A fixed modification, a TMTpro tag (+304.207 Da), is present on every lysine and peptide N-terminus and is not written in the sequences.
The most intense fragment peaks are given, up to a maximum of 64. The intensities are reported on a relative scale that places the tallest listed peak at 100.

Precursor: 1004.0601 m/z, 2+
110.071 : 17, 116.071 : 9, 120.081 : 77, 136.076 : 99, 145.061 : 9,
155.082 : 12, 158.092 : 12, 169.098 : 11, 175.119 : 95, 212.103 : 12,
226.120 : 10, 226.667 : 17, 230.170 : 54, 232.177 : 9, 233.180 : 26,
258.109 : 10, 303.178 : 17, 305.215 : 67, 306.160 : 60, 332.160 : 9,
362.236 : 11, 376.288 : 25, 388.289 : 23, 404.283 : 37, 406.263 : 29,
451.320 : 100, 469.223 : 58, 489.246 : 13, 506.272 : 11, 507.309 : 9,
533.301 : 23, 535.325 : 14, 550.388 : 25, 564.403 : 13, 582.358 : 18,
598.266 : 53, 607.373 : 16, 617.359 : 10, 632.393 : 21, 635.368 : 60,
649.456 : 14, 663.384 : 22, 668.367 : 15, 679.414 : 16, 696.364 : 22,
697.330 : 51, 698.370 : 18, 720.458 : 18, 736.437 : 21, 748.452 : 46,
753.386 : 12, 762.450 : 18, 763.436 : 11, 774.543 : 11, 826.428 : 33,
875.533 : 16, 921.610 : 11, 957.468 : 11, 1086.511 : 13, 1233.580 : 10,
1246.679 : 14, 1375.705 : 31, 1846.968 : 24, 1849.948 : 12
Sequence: TYEQMEFPLLK
Confidence: almost certain, 99%
Formula: C81[13C]14H149N15[15N]4O25S | Calculated monoisotopic mass: 2006.1044 Da | Precursor mass error: +0.6 ppm | Intensity explained: 29%
Marked peaks: imm F (120.081) | imm Y (136.076) | whole tag (305.215) | b1 (406.263) | y1 (451.320) | y2 (564.403) | b3 (698.370) | y4 (774.543) | b4 (826.428) | y5 (921.610) | b5 (957.468) | b6 (1086.511) | b7 (1233.580)

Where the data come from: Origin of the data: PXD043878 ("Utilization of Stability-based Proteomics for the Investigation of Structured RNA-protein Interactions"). organism=Homo sapiens. Conditions of this sample: strain: LNCaP; material: nuclear lysate. enzyme=trypsin. Measured on Orbitrap Exploris 480 (HCD).